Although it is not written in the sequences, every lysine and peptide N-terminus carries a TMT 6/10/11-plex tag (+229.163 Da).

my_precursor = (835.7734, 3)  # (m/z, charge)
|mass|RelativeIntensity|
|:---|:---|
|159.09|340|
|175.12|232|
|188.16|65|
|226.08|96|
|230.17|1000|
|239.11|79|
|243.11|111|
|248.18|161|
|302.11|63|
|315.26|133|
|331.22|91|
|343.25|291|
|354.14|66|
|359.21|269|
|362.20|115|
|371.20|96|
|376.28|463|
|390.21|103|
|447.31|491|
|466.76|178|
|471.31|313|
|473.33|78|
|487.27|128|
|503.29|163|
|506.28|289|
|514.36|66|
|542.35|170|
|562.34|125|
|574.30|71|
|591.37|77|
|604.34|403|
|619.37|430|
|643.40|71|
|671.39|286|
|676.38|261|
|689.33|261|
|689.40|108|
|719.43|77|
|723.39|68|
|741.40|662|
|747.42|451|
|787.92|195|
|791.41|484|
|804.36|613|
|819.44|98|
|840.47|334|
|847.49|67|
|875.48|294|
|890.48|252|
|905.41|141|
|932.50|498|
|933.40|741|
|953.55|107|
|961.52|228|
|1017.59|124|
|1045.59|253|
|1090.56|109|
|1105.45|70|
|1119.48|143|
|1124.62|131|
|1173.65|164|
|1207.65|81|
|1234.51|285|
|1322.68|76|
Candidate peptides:
  EFLQQGLQNQEAVDNDAK (confidence 99%)
Theoretical neutral mass: 2504.2913 Da
Share of listed intensity explained: 45%
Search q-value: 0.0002
Protein: Uncharacterized protein (Dmel\CG44195, M9PEG1)
Organism: Drosophila melanogaster
Order not fixed by the main ion series: N9-Q10
Assignments:
y1 376.28
y2 447.31
y3 562.34
y4 676.38
y5 791.41
y6 890.48
y7 961.52
y8 1090.56
b1 359.21
b2 506.28
b3 619.37
b4 747.42
b5 875.48
b6 932.50
b7 1045.59
b8 1173.65
a1 331.22
a3 591.37
a4 719.43
a5 847.49
a7 1017.59
cleaved tag 230.17
Probably mixed in: EQSDDEWDM[+15.9949]GNLVHTLTNR/3 at m/z 835.72, with y1 175.12, y3 390.21, b2 487.27, y4 503.29, b3 574.30, y5 604.34, b4 689.33, y6 741.40, b5 804.36, y7 840.47, b6 933.40, y8 953.55, b7 1119.48, y10 1124.62, b8 1234.51

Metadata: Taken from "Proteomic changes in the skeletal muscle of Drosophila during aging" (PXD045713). The sample was obtained from Drosophila melanogaster. Proteolysis: trypsin. Mass spectrometer: Orbitrap Fusion. Fragmentation method: HCD.